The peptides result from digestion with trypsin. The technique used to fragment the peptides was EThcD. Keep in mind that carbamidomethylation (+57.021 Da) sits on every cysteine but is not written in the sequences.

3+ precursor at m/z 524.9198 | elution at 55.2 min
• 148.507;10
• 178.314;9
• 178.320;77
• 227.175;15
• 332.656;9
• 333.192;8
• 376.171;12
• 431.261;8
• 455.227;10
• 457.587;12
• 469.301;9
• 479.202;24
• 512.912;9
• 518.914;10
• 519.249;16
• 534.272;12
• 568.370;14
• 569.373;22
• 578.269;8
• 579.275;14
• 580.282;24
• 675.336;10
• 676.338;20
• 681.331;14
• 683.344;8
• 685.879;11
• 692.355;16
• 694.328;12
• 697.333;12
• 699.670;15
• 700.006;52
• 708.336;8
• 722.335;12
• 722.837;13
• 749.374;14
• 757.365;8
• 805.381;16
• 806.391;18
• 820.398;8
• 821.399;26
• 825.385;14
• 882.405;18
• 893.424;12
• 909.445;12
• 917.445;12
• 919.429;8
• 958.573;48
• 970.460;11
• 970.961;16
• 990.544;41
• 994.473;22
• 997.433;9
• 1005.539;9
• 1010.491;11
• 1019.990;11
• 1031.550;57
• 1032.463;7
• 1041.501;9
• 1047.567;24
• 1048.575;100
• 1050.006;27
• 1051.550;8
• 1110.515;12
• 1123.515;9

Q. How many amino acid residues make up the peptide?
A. Number of residues: 13.

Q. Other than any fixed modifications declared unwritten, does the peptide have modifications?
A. No, none.

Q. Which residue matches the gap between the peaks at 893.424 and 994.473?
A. Between the peaks lies a gap of 101.049, matching threonine (T), for which the residue mass is 101.048.

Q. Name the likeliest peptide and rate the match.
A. YRNETSGGDLFWK
Est. probability: 0.99
Alternative assignments: none in contention

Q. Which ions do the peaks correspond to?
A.
332.656 → b5^2+
333.192 → y2
376.171 → b6^2+
455.227 → y8^2+
518.914 → precursor-H2O^3+
519.249 → precursor-H2O^3+ 13C
579.275 → c4-H
580.282 → c4
681.331 → c5
692.355 → z5
697.333 → z12^2+
722.335 → c12^2+
722.837 → c12^2+ 13C
749.374 → z6
805.381 → y7-NH3
806.391 → z7
825.385 → c7
882.405 → c8
893.424 → z8
909.445 → y8
994.473 → z9
997.433 → c9
1010.491 → y9
1110.515 → c10
1123.515 → z10
Likely also present: LIELVGCSR (2+, m/z 523.79): b2 227.175, b4 469.301, y4 479.202, b5 568.370, y5 578.269, y7 820.398